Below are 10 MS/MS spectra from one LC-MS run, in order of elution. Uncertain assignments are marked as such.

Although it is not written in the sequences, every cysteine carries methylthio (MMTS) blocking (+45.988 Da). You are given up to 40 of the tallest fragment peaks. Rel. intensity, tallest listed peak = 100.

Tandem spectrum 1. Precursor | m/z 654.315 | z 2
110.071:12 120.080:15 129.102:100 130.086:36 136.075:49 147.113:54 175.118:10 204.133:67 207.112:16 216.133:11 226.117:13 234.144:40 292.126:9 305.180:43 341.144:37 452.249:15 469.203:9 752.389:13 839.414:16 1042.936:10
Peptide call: KN(-nh3)DQSSNVFASK - 0.70
Assigned peaks: 120.080 Imm-F, 129.102 y1-H2O, 130.086 y1-NH3, 147.113 y1, 216.133 y2-H2O, 226.117 b2, 234.144 y2, 305.180 y3, 341.144 b3, 452.249 y4, 469.203 b4, 752.389 y7, 839.414 y8

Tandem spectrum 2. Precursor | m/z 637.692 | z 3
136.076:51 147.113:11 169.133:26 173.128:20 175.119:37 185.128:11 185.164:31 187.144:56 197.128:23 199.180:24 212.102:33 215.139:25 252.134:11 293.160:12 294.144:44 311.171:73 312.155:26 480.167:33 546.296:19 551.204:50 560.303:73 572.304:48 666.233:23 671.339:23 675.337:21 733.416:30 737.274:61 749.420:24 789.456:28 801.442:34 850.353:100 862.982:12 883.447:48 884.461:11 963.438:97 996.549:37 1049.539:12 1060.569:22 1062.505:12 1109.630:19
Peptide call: KNTEVPVDIIIQPSAASK with an M+1 precursor - 0.90
Intensity explained: 24%
Species: Saccharomyces cerevisiae
Assigned peaks: 147.113 y1, 312.155 internal PVD, 560.303 y6, 572.304 b5, 671.339 y7-NH3, 801.442 y8, 883.447 b8, 996.549 b9, 1109.630 b10

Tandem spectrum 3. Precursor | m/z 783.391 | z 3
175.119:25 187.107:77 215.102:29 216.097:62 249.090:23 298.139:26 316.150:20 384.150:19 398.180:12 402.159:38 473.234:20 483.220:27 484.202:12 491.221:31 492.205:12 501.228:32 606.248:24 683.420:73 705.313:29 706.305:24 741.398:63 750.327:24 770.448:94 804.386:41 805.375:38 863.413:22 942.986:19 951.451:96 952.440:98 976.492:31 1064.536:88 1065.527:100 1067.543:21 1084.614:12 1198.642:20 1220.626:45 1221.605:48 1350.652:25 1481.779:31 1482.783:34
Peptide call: DVTM(ox)SSLDPWNSNISPSPVRK with an M+2 precursor - 0.90
Intensity explained: 33%
Species: Saccharomyces cerevisiae
Assigned peaks: 187.107 a2, 215.102 b2, 298.139 b3-H2O, 316.150 b3, 398.180 internal PWN, 683.420 y6, 741.398 y13++, 750.327 b7, 770.448 y7, 1084.614 y10, 1198.642 y11, 1481.779 y13, 1482.783 y13 iso1

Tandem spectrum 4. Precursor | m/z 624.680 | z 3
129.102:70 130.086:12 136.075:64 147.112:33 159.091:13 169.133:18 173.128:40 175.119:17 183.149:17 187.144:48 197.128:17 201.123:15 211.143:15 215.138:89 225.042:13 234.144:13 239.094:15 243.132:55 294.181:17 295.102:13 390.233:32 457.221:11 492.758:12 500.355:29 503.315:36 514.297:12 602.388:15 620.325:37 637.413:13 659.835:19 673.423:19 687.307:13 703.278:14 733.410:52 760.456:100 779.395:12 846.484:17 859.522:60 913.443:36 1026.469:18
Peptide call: LEEGKQNNVVSAVIAATK with an M+1 precursor - 0.99
Intensity explained: 49%
Species: Saccharomyces cerevisiae
Assigned peaks: 129.102 y1-H2O, 130.086 y1-NH3, 147.112 y1, 215.138 a2, 243.132 b2, 390.233 y4, 457.221 b8++, 503.315 y5, 602.388 y6, 673.423 y7, 760.456 y8, 859.522 y9, 913.443 b8

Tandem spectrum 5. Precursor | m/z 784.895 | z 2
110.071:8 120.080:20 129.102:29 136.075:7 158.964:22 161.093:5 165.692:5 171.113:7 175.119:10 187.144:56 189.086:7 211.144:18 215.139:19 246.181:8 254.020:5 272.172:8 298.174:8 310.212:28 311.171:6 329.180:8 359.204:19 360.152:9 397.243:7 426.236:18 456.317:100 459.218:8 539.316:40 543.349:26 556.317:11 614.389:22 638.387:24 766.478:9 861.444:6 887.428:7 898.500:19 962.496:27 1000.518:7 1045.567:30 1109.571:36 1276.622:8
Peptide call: TSGNVFTLEM(ox)LPSR with an M+1 precursor - 0.99
Intensity explained: 29%
Species: Saccharomyces cerevisiae
Assigned peaks: 120.080 Imm-F, 161.093 a2, 175.119 y1, 189.086 b2, 298.174 internal LPS, 359.204 y3, 360.152 b4, 459.218 b5, 861.444 y7, 898.500 y8-CH4SO, 962.496 y8, 1045.567 y9-CH4SO, 1109.571 y9

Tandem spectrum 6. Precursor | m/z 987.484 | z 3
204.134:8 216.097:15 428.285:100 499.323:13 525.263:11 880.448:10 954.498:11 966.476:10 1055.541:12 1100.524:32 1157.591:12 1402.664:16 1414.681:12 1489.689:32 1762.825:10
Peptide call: SQIGSHLQDVVNEHSQVFNTNVASYGK with an M+2 precursor - 0.60
Assigned peaks: 204.134 y2, 216.097 b2, 525.263 y5, 966.476 b9, 1100.524 y10, 1414.681 y13

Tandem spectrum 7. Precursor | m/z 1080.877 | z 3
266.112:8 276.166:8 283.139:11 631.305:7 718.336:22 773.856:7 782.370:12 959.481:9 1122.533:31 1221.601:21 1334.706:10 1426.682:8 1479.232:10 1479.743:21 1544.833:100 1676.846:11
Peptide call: NPAPMHGHVILGSDHMPILVYQISPEETR with an M+2 precursor - 0.90
Intensity explained: 86%
Species: Saccharomyces cerevisiae
Assigned peaks: 266.112 b3-NH3, 276.166 y2, 283.139 b3, 631.305 y5, 718.336 y6, 773.856 b15-NH3++, 782.370 b15++, 959.481 y8, 1122.533 y9, 1221.601 y10, 1334.706 y11, 1426.682 b14, 1544.833 y13

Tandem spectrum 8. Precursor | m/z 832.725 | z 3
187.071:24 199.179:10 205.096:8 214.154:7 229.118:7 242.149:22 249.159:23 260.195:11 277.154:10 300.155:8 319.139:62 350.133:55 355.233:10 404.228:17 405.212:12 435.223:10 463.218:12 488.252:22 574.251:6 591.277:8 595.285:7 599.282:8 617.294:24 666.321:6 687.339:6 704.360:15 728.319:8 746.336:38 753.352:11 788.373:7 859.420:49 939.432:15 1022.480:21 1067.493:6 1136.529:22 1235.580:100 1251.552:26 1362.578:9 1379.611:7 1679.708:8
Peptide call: M(ox)NQNLKNTSWADRIGSDDQER with an M+2 precursor - 0.15 / M(ox)NQNIKNTSWADRIGSDDQER with an M+2 precursor - 0.15 / MFRVFGSFGSKGNQSSGEEQSTK with an M+1 precursor - 0.15
Assigned peaks for the first candidate: 617.294 b10++, 788.373 b13++, 859.420 b7, 939.432 y16++

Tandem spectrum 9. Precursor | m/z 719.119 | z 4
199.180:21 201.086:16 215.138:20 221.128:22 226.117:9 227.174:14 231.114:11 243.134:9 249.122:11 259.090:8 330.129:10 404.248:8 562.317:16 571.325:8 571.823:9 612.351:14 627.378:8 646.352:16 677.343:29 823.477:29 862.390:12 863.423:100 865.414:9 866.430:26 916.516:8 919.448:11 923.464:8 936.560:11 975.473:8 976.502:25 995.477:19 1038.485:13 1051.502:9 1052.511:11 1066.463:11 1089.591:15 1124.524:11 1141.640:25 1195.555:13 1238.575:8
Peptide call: FTEFAAEIEHDVQTLPQILYHDKK with an M+1 precursor - 0.60
Assigned peaks: 221.128 a2, 231.114 b2-H2O, 249.122 b2, 562.317 y9-H2O++, 571.325 y9++, 571.823 y9++ iso1, 866.430 b15++, 916.516 y7, 1038.485 b9, 1141.640 y9

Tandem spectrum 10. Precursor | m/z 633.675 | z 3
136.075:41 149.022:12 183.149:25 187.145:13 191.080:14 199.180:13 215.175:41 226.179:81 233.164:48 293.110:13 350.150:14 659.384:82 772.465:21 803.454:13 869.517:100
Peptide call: LFEFYELSPLGNLLSR with an M+1 precursor - 0.60
Assigned peaks: 136.075 Imm-Y, 233.164 a2, 659.384 y6, 772.465 y7, 869.517 y8

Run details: Sample organism: Saccharomyces cerevisiae. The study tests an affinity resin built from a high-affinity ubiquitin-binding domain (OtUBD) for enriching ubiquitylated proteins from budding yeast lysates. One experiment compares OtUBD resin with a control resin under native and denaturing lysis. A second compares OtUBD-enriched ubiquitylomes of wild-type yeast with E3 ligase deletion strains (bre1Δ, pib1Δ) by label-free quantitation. Conditions of this sample: material: whole cell lysate, affinity pulldown eluate; medium: YPD; time: mid-exponential phase. Protease used: trypsin. Instrument for these spectra: Q Exactive.